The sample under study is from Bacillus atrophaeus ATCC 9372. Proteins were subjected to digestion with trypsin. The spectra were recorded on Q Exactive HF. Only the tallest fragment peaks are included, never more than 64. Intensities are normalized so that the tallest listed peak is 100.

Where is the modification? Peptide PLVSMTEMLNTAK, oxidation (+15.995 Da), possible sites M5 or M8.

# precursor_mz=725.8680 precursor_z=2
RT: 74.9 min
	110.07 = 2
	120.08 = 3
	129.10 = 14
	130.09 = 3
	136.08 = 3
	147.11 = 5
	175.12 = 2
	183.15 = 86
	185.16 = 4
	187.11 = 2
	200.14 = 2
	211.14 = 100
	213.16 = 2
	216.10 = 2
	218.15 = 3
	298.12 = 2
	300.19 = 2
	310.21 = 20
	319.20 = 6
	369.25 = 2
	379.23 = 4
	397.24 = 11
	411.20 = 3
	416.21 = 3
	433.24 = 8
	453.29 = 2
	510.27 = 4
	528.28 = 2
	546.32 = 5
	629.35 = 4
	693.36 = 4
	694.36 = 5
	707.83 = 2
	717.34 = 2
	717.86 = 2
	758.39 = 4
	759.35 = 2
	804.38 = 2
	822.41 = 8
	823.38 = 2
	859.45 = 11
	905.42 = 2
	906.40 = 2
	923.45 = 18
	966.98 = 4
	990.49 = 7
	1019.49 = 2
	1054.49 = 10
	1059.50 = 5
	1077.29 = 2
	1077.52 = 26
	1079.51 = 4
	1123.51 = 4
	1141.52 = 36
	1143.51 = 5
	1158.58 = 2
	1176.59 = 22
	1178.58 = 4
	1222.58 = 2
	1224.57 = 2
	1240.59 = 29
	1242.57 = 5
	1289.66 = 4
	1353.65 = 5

Modified at M8: PLVSMTEM[Oxidation]LNTAK. It is M8, and not M5, that fits y6 at 693.36, y7 at 822.41 and y8 at 923.45.

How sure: confident, 99%
Explained peaks: 147.11 y1, 218.15 y2, 319.20 y3, 433.24 y4, 546.32 y5, 693.36 y6, 822.41 y7, 923.45 y8, 1054.49 y9, 1141.52 y10, 1240.59 y11, 211.14 b2, 310.21 b3, 397.24 b4, 528.28 b5, 905.42 b8, 129.10 y1-H2O, 130.09 y1-NH3, 200.14 y2-H2O, 416.21 y4-NH3, 859.45 y8-CH4SO, 990.49 y9-CH4SO, 1077.52 y10-CH4SO, 1123.51 y10-H2O, 1176.59 y11-CH4SO, 1222.58 y11-H2O, 379.23 b4-H2O, 510.27 b5-H2O, 183.15 a2, 369.25 a4, 185.16 int(LV-CO), 187.11 int(VS), 213.16 int(LV), 216.10 int(NT), 300.19 int(LVS)